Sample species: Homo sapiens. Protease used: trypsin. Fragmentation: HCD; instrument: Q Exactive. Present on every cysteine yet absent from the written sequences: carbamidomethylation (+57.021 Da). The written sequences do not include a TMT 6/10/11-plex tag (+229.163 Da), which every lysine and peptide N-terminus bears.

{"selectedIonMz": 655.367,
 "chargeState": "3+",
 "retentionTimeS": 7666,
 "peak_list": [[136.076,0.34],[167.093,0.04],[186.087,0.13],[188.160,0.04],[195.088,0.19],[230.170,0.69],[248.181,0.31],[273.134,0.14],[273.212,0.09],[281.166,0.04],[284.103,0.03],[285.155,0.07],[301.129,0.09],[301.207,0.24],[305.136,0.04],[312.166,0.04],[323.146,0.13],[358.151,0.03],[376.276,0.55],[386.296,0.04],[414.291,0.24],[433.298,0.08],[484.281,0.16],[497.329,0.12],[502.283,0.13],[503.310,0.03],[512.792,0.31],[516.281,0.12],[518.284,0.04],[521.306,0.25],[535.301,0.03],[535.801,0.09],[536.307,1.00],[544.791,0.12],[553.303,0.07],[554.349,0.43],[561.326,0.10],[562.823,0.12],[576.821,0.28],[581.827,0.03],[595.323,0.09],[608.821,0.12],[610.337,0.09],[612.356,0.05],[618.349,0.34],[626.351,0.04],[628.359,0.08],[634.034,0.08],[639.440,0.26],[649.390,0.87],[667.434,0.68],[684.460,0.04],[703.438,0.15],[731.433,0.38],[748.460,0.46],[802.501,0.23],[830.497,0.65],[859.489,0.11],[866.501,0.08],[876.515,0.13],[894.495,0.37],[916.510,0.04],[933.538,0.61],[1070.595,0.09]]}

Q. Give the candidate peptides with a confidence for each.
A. ALM(+15.99)GLYHGQVLCK
Est. probability: 99%
Alternative assignments: none

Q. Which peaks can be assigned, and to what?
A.
136.08	immonium Y
167.09	internal HG-CO
186.09	internal GQ
195.09	internal HG
230.17	cleaved tag
273.13	internal YH-CO
273.21	a1
285.16	internal GQV
301.13	internal YH
301.21	b1
323.15	internal HGQ
358.15	internal YHG
376.28	y1
386.30	a2
414.29	b2
497.33	b3-CH4SO
516.28	b7++
535.80	y7++
536.31	y2
544.79	b8++
554.35	b4-CH4SO
561.33	b3
608.82	b9++
618.35	b4
634.03	p-CH4SO+++
649.39	y3
667.43	b5-CH4SO
703.44	a5
731.43	b5
748.46	y4
830.50	b6-CH4SO
859.49	y5-NH3
866.50	a6
876.52	y5
894.50	b6
916.51	y6-NH3
933.54	y6
1070.60	y7